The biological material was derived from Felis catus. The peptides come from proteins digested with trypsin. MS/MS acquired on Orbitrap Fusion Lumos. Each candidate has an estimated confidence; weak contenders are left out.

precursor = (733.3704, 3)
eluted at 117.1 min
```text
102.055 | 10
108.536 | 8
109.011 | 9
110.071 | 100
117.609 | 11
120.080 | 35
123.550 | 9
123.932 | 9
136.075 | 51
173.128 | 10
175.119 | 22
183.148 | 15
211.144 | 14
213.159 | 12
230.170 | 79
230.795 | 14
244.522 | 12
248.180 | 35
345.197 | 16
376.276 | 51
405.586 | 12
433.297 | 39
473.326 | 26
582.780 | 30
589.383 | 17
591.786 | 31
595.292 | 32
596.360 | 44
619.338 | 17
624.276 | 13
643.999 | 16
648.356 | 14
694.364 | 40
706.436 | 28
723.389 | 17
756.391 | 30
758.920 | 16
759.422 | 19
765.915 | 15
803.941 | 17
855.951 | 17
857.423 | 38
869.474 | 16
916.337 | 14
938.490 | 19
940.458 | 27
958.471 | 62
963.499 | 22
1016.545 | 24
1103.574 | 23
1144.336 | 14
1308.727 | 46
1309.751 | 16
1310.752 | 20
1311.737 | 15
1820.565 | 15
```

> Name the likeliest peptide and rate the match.
(+229.16)-DYSVYTHSFLC(+57.02)YGK(+229.16)
Assignment confidence: confident

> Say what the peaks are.
Imm-H (110.071) | Imm-F (120.080) | Imm-Y (136.075) | tag ion (230.170) | b1 (345.197) | y1 (376.276) | y2 (433.297) | b8-H2O++ (582.780) | b8++ (591.786) | b3 (595.292) | y3 (596.360) | b4 (694.364) | y4 (756.391) | b5 (857.423) | y5 (869.474) | b6-H2O (940.458) | b6 (958.471) | y6 (1016.545) | y7 (1103.574)

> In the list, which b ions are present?
b1, b3, b4, b5, b6 and b8.

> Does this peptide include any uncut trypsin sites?
None were missed.

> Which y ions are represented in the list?
y1, y2, y3, y4, y5, y6 and y7.

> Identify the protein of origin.
Ectonucleoside triphosphate diphosphohydrolase 1 (ENTPD1, A0ABI7WXF9), residues 299 to 312.